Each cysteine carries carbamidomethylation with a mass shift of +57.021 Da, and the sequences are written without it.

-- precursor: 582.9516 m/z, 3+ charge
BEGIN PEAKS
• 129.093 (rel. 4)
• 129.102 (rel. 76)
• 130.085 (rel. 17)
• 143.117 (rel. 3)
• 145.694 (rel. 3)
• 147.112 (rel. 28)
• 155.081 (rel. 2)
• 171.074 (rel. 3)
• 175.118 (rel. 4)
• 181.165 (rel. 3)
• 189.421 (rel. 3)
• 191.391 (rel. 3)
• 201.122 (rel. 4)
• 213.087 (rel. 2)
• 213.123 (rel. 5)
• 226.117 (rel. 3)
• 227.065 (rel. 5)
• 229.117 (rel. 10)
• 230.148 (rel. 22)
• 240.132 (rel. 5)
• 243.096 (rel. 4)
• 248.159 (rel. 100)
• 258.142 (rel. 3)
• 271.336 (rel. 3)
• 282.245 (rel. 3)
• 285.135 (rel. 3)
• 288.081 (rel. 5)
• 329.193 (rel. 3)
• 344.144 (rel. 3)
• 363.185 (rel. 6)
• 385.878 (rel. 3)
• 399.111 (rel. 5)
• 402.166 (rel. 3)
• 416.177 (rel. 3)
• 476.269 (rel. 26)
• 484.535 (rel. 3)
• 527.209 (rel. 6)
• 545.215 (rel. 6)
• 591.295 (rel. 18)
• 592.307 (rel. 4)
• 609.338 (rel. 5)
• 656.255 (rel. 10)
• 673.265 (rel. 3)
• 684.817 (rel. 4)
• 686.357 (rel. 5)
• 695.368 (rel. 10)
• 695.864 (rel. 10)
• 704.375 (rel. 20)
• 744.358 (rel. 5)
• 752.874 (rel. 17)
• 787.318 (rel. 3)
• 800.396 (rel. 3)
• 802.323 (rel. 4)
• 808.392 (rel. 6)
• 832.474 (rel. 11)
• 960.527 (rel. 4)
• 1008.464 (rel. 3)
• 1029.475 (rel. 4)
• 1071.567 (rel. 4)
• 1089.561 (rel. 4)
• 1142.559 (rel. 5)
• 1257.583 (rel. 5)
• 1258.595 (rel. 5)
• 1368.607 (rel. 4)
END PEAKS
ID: (ac)-AEN(deam)GDKEQKLDLDTK
Probability: 0.99
PTMs: acetylation on the N-terminus and deamidation on N3 | Chemical formula: C72H119N19O31 | Monoisotopic mass: 1745.8319 Da | Share of listed intensity explained: 76% | Cleavages seen: 12 of 14
Interpreted peaks: 129.102 y1-H2O, 130.085 y1-NH3, 147.112 y1, 201.122 int. LD-CO, 229.117 int. LD, 230.148 y2-H2O, 240.132 int. KE-H2O, 243.096 b2, 248.159 y2, 258.142 int. KE, 288.081 int. N(deam)GD, 344.144 int. DLD, 363.185 y3, 416.177 int. N(deam)GDK, 476.269 y4, 591.295 y5, 592.307 y5 iso1, 609.338 y10^2+, 695.368 y12^2+, 695.864 y12^2+ iso1, 704.375 y6, 744.358 y13-NH3^2+, 752.874 y13^2+, 808.392 y14-H2O^2+, 832.474 y7, 960.527 y8, 1071.567 y9-H2O, 1089.561 y9

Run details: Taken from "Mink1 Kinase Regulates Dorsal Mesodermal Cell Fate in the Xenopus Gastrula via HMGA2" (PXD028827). The sample derives from Xenopus tropicalis. Experimental condition: material: whole embryo lysate, soluble fraction; genotype: mink1 crispant; treatment: Cas9 with mink1 sgRNA injection; time: stage 12. The instrument in this experiment was LTQ Orbitrap Elite.